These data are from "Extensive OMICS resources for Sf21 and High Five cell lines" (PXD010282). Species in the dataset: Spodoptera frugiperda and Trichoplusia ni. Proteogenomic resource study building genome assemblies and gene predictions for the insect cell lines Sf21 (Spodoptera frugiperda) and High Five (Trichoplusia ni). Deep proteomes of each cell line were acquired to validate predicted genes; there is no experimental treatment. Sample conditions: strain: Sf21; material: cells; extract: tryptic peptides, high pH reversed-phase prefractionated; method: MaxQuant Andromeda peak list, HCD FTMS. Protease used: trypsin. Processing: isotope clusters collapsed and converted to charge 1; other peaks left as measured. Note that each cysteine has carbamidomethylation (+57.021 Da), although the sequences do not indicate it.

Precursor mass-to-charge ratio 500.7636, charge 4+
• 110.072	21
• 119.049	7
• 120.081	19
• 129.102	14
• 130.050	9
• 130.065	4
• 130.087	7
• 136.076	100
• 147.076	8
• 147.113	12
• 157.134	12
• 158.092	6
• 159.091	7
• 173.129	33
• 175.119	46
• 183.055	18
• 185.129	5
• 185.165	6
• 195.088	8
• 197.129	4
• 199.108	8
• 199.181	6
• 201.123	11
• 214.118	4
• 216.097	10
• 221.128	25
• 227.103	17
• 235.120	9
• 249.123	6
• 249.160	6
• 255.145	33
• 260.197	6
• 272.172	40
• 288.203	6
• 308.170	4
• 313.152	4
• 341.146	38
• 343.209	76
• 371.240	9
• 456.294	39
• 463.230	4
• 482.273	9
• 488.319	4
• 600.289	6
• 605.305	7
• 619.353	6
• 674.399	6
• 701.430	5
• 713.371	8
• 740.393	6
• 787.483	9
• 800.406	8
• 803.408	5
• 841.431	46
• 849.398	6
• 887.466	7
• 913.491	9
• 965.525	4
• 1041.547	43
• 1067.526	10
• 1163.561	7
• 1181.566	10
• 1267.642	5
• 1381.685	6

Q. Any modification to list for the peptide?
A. Negative.

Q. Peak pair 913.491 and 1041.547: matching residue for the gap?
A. The gap is 128.056, which matches glutamine (Q), residue mass 128.059.

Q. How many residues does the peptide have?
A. Residues: 17.

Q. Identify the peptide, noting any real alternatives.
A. SLPHLDHLQPENYLAPR 0.99

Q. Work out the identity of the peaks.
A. imm. Y 136.08 | y3 343.21 | y1 175.12 | b9 1041.55 | y2 272.17 | y4 456.29 | internal-PEN 341.15 | y2-NH3 255.15 | a2 173.13 | imm. H 110.07 | internal-PE 227.10 | internal-LA-CO 157.13 | b2 201.12 | internal-PH 235.12 | b8 913.49 | internal-PHLDHL 713.37 | b7 800.41 | internal-PE-CO 199.11 | y5 619.35 | y1-NH3 158.09 | internal-PHLDH 600.29 | b12 1381.69 | internal-LA 185.13 | b11 1267.64 | internal-PHLD 463.23

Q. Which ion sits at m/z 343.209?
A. m/z: 343.209 | Ion: y3 | Description: the last 3 residues (APR), charge 1+